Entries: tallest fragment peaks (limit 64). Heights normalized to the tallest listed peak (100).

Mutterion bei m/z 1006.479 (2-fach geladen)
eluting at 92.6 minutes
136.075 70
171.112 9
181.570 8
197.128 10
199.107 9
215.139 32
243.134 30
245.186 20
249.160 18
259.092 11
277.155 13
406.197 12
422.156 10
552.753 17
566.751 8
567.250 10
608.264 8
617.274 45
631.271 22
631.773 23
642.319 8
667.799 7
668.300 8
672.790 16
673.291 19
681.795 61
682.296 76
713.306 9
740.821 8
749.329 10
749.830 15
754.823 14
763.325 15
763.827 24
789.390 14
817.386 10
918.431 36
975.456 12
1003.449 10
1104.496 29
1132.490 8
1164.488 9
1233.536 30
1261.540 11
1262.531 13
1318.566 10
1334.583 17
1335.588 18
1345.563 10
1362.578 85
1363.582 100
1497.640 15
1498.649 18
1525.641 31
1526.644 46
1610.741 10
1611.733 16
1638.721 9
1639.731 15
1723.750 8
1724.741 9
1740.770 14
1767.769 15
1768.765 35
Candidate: TPTGREFEGEEEYLEIL 0.99
Molecular formula: C89H134N20O33
Calculated mass: 2010.9422 Da
From protein: Limbic system-associated membrane protein (LSAMP, Q13449)
Protein positions: 169-185
Measured neutral mass: 2010.943 Da
Peak assignments:
136.075 70 immonium Y
171.112 9 a2
181.570 8 ?
197.128 10 ?
199.107 9 b2
215.139 32 LE-CO internal
243.134 30 LE internal
245.186 20 y2
249.160 18 YL-CO internal
259.092 11 EE internal
277.155 13 YL internal
406.197 12 EYL internal
422.156 10 EEY internal
552.753 17 b10^2+
566.751 8 ?
567.250 10 ?
608.264 8 b11-H2O^2+
617.274 45 b11^2+
631.271 22 ?
631.773 23 ?
642.319 8 b6
667.799 7 ?
668.300 8 ?
672.790 16 b12-H2O^2+
673.291 19 b12-H2O^2+ isotope
681.795 61 b12^2+
682.296 76 b12^2+ isotope
713.306 9 ?
740.821 8 ?
749.329 10 ?
749.830 15 ?
754.823 14 ?
763.325 15 b13^2+
763.827 24 b13^2+ isotope
789.390 14 b7
817.386 10 ?
918.431 36 b8
975.456 12 b9
1003.449 10 ?
1104.496 29 b10
1132.490 8 ?
1164.488 9 ?
1233.536 30 b11
1261.540 11 ?
1262.531 13 ?
1318.566 10 ?
1334.583 17 a12
1335.588 18 a12 isotope
1345.563 10 b12-NH3
1362.578 85 b12
1363.582 100 b12 isotope
1497.640 15 a13
1498.649 18 a13 isotope
1525.641 31 b13
1526.644 46 b13 isotope
1610.741 10 a14
1611.733 16 a14 isotope
1638.721 9 b14
1639.731 15 b14 isotope
1723.750 8 ?
1724.741 9 ?
1740.770 14 ?
1767.769 15 b15
1768.765 35 ?

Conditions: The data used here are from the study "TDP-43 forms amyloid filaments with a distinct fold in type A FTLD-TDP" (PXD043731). Organism: Homo sapiens. Digestion: chymotrypsin. Recorded with HCD fragmentation (instrument: Orbitrap Eclipse).